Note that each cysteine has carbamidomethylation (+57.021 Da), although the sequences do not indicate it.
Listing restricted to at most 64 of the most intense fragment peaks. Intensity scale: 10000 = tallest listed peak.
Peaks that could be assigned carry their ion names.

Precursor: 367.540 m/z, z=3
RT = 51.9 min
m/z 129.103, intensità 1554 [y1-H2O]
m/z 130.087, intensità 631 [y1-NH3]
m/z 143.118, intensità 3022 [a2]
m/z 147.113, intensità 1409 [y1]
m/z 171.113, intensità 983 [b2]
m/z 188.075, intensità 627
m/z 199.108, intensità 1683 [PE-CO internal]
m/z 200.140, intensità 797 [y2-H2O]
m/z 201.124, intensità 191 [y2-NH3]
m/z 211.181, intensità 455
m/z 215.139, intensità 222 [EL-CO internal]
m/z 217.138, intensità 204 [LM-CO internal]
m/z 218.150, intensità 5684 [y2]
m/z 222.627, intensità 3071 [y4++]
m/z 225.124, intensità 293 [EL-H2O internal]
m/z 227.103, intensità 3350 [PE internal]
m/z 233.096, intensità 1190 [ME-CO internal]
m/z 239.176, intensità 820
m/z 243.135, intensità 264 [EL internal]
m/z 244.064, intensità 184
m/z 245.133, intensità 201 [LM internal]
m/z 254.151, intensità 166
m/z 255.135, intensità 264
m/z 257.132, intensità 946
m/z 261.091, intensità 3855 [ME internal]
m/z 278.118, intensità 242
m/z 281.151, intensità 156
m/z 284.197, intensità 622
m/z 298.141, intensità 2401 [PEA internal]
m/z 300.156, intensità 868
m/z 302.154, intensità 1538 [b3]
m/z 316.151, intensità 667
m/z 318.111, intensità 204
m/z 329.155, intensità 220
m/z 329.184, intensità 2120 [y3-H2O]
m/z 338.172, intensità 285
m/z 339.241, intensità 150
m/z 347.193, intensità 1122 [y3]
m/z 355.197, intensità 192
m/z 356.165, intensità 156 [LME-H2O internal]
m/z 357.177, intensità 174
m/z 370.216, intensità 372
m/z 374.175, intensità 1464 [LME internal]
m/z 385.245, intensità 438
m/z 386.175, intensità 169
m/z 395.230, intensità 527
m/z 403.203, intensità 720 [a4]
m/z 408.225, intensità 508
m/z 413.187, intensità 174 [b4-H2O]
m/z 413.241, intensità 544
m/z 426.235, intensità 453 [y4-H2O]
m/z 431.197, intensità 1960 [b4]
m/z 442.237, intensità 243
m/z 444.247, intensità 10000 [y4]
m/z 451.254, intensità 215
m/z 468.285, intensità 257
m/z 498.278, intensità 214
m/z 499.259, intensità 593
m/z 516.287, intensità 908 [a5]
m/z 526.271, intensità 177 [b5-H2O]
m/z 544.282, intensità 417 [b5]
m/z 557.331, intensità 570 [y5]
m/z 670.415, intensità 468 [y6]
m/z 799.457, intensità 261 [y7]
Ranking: {"GLMELLPEAK": "99%"}
Mods: none | Molecular formula: C49H85N11O15S | Calculated monoisotopic mass: 1099.5947 Da | Bonds covered: 8 of 9 | From protein: ADP-ribosylhydrolase ARH1 (ADPRH, P54922) | Organism: Homo sapiens | Precursor neutral mass: 1099.598 Da

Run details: The sample was prepared from Homo sapiens. The protease here was trypsin. Fragmentation = HCD.